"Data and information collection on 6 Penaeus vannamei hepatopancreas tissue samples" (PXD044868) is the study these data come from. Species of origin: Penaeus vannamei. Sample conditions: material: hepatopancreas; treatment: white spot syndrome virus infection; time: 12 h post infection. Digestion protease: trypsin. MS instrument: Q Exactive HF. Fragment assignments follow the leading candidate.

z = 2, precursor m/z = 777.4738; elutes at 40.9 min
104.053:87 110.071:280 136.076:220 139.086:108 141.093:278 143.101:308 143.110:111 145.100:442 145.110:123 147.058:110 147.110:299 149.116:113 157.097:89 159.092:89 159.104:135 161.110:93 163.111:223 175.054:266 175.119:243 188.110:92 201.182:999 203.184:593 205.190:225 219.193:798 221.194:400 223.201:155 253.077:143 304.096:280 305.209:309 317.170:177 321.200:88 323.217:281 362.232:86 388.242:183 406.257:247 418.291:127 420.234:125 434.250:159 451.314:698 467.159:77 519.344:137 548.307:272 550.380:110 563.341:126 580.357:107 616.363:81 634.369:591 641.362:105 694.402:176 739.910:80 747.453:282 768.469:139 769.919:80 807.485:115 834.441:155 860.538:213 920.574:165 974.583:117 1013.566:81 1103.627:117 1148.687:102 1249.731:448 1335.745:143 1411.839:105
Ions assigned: 451.314 y1 +K[iTRAQ8plex], 580.357 y2 +E, 694.402 y3 +N, 807.485 y4 +L, 920.574 y5 +L, 1148.687 y7 +LD, 406.257 b1 +[iTRAQ8plex]-T, 519.344 b2 +L, 634.369 b3 +D, 747.453 b4 +L, 860.538 b5 +L, 974.583 b6 +N, 1103.627 b7 +E, 563.341 y2-NH3, 616.363 b3-H2O, 768.469 p-H2O 2+
Ranked matches:
1. [iTRAQ8plex]-TLDLLNEK[iTRAQ8plex] | 99%
Modifications: an iTRAQ 8-plex tag on the N-terminus and an iTRAQ 8-plex tag on K8 | Chemical formula: C55[13C]14H120N16[15N]2O21 | Matched intensity: 25% | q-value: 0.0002 | Precursor neutral mass: 1552.933 Da | Residues the ladder does not order: none